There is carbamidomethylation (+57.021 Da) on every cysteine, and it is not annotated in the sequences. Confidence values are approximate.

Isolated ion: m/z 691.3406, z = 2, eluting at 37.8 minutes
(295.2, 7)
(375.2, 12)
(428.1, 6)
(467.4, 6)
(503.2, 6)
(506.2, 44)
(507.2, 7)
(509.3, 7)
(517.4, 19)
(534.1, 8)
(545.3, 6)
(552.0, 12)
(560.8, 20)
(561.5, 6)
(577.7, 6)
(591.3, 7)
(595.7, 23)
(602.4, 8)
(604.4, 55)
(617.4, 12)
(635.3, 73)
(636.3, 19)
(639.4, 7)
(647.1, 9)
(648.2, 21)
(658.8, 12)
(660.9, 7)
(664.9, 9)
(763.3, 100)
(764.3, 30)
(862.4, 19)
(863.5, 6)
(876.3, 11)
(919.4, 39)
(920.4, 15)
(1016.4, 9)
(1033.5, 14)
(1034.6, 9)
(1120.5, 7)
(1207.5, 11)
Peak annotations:
375.2  y3
503.2  b6-NH3
506.2  y4
507.2  y4 isotope
517.4  y9 2+
560.8  y10 2+
591.3  a7
604.4  y11 2+ or b12 2+
635.3  y5
636.3  y5 isotope
763.3  y6
764.3  y6 isotope
862.4  y7
863.5  y7 isotope
876.3  b9
919.4  y8
920.4  y8 isotope
1016.4  y9-NH3
1033.5  y9
1034.6  y9 isotope
1120.5  y10
1207.5  y11 or b12
Sequences that fit:
* SSSSNGVKEMTVR: firm
Molecular formula: C54H96N18O22S | Matched intensity: 76% | Bonds covered: 8 of 12 | Protein match: Pyruvate dehydrogenase E1 component subunit beta, mitochondrial (pdb1, Q09171) | Taxon: Schizosaccharomyces pombe | Stretches of unproven order: T11-R13

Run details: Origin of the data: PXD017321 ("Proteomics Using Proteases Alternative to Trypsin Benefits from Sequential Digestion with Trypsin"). Material from Schizosaccharomyces pombe OY26 was analysed. Sample conditions: strain: oy26; material: whole cell lysate; extract: in-gel digest with AspN. Proteolysis was carried out with Asp-N. Mass spectrometer LTQ Orbitrap Elite, fragmentation CID. Low-resolution MS/MS; allow 0.5 m/z on fragment masses.